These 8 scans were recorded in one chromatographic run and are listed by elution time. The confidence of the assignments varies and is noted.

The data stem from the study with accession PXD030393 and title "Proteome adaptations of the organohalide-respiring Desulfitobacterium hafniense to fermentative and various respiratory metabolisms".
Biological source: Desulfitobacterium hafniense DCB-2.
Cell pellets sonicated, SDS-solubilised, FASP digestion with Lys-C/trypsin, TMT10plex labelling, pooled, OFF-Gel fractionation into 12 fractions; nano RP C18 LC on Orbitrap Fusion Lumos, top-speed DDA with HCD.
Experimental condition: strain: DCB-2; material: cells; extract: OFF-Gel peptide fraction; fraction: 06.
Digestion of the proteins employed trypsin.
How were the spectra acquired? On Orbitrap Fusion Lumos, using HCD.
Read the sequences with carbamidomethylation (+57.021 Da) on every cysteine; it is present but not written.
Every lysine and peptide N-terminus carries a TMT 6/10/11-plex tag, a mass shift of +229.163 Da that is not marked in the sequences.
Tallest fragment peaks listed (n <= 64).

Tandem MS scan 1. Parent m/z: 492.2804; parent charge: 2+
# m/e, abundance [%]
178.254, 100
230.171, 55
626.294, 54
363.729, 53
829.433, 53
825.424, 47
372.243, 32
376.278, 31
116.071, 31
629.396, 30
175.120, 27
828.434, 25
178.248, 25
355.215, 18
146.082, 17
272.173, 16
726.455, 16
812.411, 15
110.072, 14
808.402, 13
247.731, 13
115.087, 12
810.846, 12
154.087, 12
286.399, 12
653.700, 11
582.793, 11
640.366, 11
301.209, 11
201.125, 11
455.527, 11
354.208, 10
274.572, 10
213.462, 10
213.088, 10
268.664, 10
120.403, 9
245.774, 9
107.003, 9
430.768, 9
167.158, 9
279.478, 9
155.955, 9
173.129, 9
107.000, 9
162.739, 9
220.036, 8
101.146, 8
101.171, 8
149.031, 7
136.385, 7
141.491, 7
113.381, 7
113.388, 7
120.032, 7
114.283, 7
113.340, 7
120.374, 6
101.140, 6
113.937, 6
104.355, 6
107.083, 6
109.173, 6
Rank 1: no reliable match

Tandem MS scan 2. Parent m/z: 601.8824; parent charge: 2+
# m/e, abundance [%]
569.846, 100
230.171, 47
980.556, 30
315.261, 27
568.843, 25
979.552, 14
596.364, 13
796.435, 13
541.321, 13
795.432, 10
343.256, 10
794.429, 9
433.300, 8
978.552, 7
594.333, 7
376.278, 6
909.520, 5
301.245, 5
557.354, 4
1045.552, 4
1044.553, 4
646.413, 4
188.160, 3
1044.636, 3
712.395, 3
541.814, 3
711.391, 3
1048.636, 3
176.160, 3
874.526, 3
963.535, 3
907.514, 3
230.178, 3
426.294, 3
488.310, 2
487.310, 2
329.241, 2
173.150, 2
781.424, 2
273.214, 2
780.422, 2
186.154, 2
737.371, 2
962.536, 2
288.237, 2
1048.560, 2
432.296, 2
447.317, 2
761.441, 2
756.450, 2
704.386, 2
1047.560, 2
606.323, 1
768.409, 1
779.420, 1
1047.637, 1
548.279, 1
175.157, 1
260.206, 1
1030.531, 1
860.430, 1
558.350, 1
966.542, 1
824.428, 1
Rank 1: VIDAQAK, 90%
Modifications: only the fixed ones
Monoisotopic mass: 1201.7436 Da
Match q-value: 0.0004
Peak labels: 230.171 = intact tag, 301.245 = a1, 329.241 = b1, 376.278 = y1, 447.317 = y2, 557.354 = b3, 558.350 = y3-NH3, 646.413 = y4, 756.450 = b5, 761.441 = y5, 874.526 = y6

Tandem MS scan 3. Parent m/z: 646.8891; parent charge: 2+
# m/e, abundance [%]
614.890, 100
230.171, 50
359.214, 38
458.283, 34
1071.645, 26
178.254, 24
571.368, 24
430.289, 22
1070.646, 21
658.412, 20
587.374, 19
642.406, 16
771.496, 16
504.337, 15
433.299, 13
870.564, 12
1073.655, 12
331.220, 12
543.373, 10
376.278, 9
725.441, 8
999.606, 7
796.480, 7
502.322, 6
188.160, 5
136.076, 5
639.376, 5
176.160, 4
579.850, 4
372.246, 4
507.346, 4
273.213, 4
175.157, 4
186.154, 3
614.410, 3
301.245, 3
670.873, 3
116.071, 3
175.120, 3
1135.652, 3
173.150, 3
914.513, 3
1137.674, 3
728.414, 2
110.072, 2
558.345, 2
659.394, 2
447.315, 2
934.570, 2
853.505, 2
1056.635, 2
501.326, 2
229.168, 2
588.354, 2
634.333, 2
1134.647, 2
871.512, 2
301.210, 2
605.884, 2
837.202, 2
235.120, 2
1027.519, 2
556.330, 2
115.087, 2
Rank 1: EVLAM(+15.99)AGK, 45%; EVIAM(+15.99)AGK, 45%
Peak labels for the first candidate: 230.171 = intact tag, 331.220 = a1, 359.214 = b1, 376.278 = y1, 430.289 = a2, 433.299 = y2, 458.283 = b2, 504.337 = y3, 543.373 = a3, 571.368 = b3, 587.374 = y4-CH4SO, 614.410 = a4, 614.890 = parent-CH4SO(2+), 642.406 = b4, 658.412 = y5-CH4SO, 725.441 = b5-CH4SO, 771.496 = y6-CH4SO, 796.480 = b6-CH4SO, 853.505 = b7-CH4SO, 870.564 = y7-CH4SO, 934.570 = y7

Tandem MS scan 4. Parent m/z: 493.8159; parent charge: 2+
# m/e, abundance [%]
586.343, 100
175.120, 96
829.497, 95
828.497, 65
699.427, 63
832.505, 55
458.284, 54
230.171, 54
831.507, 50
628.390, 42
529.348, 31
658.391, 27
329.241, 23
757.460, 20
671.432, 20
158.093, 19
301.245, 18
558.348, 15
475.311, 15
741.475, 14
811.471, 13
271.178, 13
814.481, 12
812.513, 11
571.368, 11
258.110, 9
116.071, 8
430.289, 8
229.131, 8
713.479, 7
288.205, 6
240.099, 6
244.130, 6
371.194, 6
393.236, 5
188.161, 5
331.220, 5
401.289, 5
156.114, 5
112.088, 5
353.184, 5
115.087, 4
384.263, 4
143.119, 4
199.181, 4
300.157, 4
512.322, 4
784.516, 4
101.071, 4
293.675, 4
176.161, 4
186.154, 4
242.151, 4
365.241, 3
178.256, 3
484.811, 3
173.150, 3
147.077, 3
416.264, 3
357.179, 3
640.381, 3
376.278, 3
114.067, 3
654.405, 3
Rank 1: VELGIAR, 90%
Modifications: only the fixed ones
Monoisotopic mass: 985.6123 Da
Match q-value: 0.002
Peak labels: 112.088 = immonium R-NH3, 158.093 = y1-NH3, 175.120 = y1, 229.131 = y2-NH3, 230.171 = intact tag, 242.151 = internal GIA, 300.157 = internal ELG, 301.245 = a1, 329.241 = b1, 416.264 = y4, 430.289 = a2, 458.284 = b2, 484.811 = parent-H2O(2+), 512.322 = y5-NH3, 529.348 = y5, 571.368 = b3, 628.390 = b4, 640.381 = y6-H2O, 658.391 = y6, 713.479 = a5, 741.475 = b5, 784.516 = a6, 812.513 = b6

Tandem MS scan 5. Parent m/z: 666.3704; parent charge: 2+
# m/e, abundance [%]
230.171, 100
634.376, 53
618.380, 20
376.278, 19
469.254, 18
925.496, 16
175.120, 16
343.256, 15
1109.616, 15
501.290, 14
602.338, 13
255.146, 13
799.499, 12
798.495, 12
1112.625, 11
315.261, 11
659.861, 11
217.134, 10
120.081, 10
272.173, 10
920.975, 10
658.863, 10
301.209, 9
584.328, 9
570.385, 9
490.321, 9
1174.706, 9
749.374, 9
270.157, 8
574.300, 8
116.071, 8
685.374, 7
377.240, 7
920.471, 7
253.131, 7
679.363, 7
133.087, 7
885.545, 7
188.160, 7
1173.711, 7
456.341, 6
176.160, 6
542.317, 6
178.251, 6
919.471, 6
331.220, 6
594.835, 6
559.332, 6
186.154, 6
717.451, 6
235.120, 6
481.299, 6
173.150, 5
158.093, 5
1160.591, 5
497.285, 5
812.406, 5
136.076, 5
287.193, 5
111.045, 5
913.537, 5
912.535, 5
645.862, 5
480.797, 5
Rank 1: no confident match

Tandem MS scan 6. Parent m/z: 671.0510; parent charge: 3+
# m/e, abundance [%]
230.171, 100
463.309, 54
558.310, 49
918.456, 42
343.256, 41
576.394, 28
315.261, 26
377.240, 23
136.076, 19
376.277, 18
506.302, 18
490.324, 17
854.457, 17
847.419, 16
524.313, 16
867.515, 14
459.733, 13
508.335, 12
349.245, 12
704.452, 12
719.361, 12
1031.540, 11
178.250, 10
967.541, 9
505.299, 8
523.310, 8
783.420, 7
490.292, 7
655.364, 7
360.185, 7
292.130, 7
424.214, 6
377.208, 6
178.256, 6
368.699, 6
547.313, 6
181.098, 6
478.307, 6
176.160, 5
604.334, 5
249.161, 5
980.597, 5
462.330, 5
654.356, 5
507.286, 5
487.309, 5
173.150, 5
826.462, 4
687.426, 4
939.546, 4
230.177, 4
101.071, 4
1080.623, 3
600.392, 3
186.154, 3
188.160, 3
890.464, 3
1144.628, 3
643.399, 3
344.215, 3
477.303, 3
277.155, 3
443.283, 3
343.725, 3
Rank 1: M(+15.99)IGGDQAILYQISK, 99%
Modifications: oxidation on M1
Monoisotopic mass: 2010.1225 Da
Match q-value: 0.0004
Peak labels: 101.071 = immonium Q, 136.076 = immonium Y, 230.171 = intact tag, 343.725 = y4-H2O(2+), 344.215 = y4-NH3(2+), 376.277 = y1, 377.208 = b1, 463.309 = y2, 490.292 = b2, 547.313 = b3, 576.394 = y3, 604.334 = b4, 655.364 = b5-CH4SO, 687.426 = y4-NH3, 704.452 = y4, 719.361 = b5, 783.420 = b6-CH4SO, 847.419 = b6, 854.457 = b7-CH4SO, 867.515 = y5, 890.464 = a7, 918.456 = b7, 967.541 = b8-CH4SO, 980.597 = y6, 1031.540 = b8, 1080.623 = b9-CH4SO, 1144.628 = b9

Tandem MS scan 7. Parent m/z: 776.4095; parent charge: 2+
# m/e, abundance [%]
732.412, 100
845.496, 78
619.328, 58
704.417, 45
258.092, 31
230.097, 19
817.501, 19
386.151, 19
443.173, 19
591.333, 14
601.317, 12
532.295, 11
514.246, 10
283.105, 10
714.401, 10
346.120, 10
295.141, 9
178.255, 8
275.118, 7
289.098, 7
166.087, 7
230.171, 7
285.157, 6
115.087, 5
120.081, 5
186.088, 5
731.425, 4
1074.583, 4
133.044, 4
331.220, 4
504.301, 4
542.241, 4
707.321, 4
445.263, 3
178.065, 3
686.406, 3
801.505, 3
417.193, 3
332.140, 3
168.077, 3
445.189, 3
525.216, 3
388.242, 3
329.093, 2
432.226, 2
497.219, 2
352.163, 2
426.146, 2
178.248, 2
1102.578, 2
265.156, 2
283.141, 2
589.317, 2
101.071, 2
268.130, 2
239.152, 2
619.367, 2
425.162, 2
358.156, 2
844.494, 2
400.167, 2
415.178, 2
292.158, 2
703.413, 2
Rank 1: unassigned

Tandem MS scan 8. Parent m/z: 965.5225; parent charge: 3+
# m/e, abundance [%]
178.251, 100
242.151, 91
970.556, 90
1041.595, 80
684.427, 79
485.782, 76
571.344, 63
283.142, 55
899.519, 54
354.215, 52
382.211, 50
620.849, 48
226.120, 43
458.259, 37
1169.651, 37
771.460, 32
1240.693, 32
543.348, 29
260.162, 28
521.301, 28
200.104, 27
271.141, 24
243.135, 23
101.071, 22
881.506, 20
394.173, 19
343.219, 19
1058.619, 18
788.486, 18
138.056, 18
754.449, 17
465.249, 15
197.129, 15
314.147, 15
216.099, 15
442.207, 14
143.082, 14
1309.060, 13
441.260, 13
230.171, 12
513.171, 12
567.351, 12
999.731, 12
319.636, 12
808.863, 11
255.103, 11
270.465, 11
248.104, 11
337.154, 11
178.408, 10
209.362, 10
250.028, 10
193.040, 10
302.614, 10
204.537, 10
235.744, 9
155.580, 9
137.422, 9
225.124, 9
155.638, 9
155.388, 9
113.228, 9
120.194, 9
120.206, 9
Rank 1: not identified